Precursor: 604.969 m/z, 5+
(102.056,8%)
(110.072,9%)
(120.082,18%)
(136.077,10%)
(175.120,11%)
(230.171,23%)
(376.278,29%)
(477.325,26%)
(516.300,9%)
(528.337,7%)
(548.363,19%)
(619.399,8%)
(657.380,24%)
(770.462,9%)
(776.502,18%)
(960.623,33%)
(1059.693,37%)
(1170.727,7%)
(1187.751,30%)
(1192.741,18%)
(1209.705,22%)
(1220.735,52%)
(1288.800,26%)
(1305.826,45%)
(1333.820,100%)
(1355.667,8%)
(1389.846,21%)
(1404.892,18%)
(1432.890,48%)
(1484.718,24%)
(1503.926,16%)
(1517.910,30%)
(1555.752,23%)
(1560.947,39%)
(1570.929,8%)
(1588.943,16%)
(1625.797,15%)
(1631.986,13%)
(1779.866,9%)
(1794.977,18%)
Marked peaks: 120.08: imm. F, 230.17: cleaved tag, 376.28: y1+, 516.30: b3+, 776.50: y4+, 960.62: y6+, 1059.69: y7+, 1170.73: y8-NH3+, 1187.75: y8+, 1192.74: a10+, 1220.74: b10+, 1288.80: y9+, 1305.83: a11+, 1333.82: b11+, 1389.85: y10+, 1404.89: a12+, 1432.89: b12+, 1503.93: b13+, 1517.91: y12+, 1560.95: b14+, 1570.93: y13-H2O+, 1588.94: y13+, 1631.99: b15+
Possible peptides:
1. (tmt)-TANLPLRPGAIVAGATTQVAIPFRK(tmt) | 99%
Elemental formula: C132[13C]8H236N36[15N]2O35
Calculated mass: 3019.8064 Da
Intensity explained: 72%
Bond coverage: 13 of 24
Source protein: ABC-type transporter, periplasmic component: PAAT family (H16_A0772, Q0KDK2)
Measured neutral mass: 3019.809 Da
Stretches of unproven order: T1-N3, L4-A10, A20-I21, P22-R24

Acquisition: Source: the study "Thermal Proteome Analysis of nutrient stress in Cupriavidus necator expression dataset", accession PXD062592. Biological source: Cupriavidus necator H16. Conditions of this sample: strain: H16; material: cells. Protein digestion was performed with trypsin. For these measurements the instrument was Q Exactive. Fragments with a clear isotope pattern were recalculated as singly charged ions.